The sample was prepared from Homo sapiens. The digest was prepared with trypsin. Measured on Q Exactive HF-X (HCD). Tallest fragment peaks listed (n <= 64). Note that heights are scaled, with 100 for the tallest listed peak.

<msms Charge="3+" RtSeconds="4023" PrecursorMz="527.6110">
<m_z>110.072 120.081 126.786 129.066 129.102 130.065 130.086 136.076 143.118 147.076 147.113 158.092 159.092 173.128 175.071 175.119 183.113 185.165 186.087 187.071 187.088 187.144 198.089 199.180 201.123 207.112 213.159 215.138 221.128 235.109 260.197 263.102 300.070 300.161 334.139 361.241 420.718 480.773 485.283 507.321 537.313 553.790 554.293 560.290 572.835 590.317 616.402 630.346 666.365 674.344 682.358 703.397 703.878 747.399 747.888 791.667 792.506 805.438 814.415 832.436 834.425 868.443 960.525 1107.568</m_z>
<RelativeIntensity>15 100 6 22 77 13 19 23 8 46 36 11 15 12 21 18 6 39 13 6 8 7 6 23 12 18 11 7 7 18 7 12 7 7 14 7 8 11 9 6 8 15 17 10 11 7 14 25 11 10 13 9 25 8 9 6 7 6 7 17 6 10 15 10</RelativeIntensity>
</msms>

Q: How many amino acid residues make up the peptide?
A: 14 residues long.

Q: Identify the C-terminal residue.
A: Lysine, symbol K.

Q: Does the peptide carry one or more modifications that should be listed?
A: Modifications to report: none.

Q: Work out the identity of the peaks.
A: 147.113 [y1 +K], 260.197 [y2 +L], 361.241 [y3 +T], 590.317 [y5 +ND], 703.397 [y6 +L], 832.436 [y7 +E], 960.525 [y8 +K], 480.773 [y8²⁺], 537.313 [y9²⁺ +L], 572.835 [y10²⁺ +A], 630.346 [y11²⁺ +D], 703.878 [y12²⁺ +F], 747.399 [y13²⁺ +S], 175.071 [b2 +SS], 129.102 [y1-H2O], 130.086 [y1-NH3], 814.415 [y7-H2O], 147.076 [a2], 334.139 [internal-FDA], 120.081 [imm. F]

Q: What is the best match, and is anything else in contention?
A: SSFDALKELNDTLK
Confidence: 0.99

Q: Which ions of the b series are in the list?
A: b2.

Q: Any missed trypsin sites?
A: The count is 1, after K7.

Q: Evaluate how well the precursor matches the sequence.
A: Taking 527.6104 as the calculated m/z, the error equals +1.1 ppm.

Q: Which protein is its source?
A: Coiled-coil domain-containing protein 138 (CCDC138, Q96M89), residues 270 to 283.